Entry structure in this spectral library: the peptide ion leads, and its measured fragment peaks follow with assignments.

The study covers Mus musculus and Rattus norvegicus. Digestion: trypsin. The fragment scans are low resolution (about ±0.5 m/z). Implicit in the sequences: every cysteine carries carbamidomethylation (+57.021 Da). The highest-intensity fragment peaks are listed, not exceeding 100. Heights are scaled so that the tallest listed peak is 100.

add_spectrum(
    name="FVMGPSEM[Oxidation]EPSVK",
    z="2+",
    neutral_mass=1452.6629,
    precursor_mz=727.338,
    peakList=[(219.16,4,"a2"),(332.40,5),(333.20,4),(336.23,3),(351.49,5),(369.27,2),(371.83,3),(378.00,2),(394.17,3),(407.39,5),(412.27,2,"y4-H2O"),(423.47,3),(430.30,12,"y4"),(440.35,2),(441.29,2),(442.05,2),(451.06,3),(510.25,5),(515.18,2),(529.94,4),(534.01,2),(538.96,11,"y10++"),(541.10,2),(542.31,3,"y5-NH3"),(559.35,4,"y5"),(572.46,5),(575.35,3),(583.41,4),(590.96,3),(595.35,11,"y11-H2O++"),(604.29,100,"y11++"),(604.95,9),(606.72,4),(612.52,2),(621.65,2),(623.43,4),(629.06,2),(641.93,5),(653.14,2),(658.94,3),(662.49,4),(665.31,3),(669.30,3),(672.58,5),(673.68,2),(675.90,5),(681.63,2),(686.34,5),(687.37,5),(690.38,5),(691.60,3),(693.30,5),(694.40,6),(695.55,4),(698.24,5),(699.35,3),(700.98,6),(705.01,8),(706.77,6),(708.79,12),(709.52,22),(710.38,4),(711.58,2),(712.89,3),(715.01,6),(717.53,4),(718.61,18,"precursor-H2O++"),(746.41,2),(773.40,4),(778.33,3),(783.60,2),(789.96,2),(812.31,2),(831.54,3),(836.45,2),(850.24,3),(861.74,2),(869.91,3),(876.27,2),(912.02,3),(916.14,3),(922.68,2),(987.41,2),(1002.38,2),(1003.49,12),(1019.61,34,"y9"),(1020.87,3),(1024.45,12,"b9"),(1025.53,2,"b9 isotope"),(1036.55,2),(1060.49,23),(1061.68,5),(1069.91,4),(1076.51,38,"y10"),(1077.81,7),(1207.49,18,"y11"),(1208.56,4),(1219.57,2),(1289.71,5),(1307.38,7)]
)
Match confidence: highly likely, 85%
Other possibilities: FVM[Oxidation]GPSEMEPSVK [less likely, 15%]